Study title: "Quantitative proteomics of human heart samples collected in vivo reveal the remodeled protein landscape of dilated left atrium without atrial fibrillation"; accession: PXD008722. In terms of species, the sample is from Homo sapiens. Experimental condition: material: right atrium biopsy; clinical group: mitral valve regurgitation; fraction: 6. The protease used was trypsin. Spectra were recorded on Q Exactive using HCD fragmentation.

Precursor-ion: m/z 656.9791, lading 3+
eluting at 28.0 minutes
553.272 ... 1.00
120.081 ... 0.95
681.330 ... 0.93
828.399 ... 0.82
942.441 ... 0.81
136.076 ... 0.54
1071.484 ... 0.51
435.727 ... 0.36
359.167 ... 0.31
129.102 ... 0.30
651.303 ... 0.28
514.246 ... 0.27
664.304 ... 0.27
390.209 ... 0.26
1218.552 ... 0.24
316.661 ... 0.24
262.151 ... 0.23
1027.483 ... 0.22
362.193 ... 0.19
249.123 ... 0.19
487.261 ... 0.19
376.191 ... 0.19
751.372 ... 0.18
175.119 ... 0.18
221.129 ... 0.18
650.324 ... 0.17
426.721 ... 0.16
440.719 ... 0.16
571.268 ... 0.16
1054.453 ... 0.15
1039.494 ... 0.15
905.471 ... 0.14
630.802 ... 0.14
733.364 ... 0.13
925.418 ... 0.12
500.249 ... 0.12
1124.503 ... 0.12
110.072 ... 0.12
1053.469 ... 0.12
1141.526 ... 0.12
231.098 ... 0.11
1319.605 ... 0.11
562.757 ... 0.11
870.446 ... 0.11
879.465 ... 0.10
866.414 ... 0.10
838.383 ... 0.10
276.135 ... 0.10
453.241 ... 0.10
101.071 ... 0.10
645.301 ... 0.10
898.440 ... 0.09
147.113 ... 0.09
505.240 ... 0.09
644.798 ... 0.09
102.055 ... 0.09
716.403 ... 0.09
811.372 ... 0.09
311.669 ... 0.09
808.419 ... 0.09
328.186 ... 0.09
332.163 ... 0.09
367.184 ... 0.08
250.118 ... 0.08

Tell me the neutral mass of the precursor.
It comes to 1967.915 Da, via (m/z − 1.00728) × 3.

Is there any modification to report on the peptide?
No, there is none to report.

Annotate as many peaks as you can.
101.071 imm(Q)
102.055 imm(E)
120.081 imm(F)
136.076 imm(Y)
175.119 y1
221.129 internal-TF-CO
249.123 internal-TF
262.151 y2
276.135 internal-FQ
316.661 b5-H2O++
332.163 y5-H2O++
359.167 b3
367.184 b6-H2O++
376.191 b6++
390.209 y3
440.719 b7-H2O++
487.261 b4
505.240 b8-H2O++
514.246 b8++
553.272 y4
562.757 b9-NH3++
571.268 b9++
644.798 b10++
645.301 b10++ 13C
650.324 b5
651.303 precursor-NH3+++
664.304 y5-NH3
681.330 y5
733.364 b6-H2O
751.372 b6
811.372 y6-NH3
828.399 y6
870.446 a7
898.440 b7
925.418 y7-NH3
942.441 y7
1027.483 b8
1053.469 y8-H2O
1054.453 y8-NH3
1071.484 y8
1124.503 b9-NH3
1141.526 b9
1218.552 y9
1319.605 y10

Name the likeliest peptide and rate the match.
RSDKYTFENFQYQSR 99%

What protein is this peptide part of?
Myozenin-2 (MYOZ2, Q9NPC6), residues 64 to 78.

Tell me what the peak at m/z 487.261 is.
m/z 487.261 = b4; the first 4 residues (RSDK), charge 1+.